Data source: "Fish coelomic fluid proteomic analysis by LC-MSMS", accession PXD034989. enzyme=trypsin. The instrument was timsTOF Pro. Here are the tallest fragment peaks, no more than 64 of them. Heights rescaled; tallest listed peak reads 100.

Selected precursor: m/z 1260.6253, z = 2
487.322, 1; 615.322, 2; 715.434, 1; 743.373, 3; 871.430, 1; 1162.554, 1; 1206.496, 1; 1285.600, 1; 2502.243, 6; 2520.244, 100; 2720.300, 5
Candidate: VVGMDLQQDADIYDLEVEQVLK [90%]
Formula: C110H178N26O39S
Theoretical neutral mass: 2519.2465 Da
Backbone bonds with an ion: 6 of 21
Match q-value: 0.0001
Measured neutral mass: 2519.236 Da
Residues the ladder does not order: V1-L6, D9-I12, Y13-E16, V17-E18, Q19-K22
Labelled peaks: 2520.244 parent; 743.373 b7; 615.322 b6; 871.430 b8; 715.434 y6; 1285.600 b12; 487.322 y4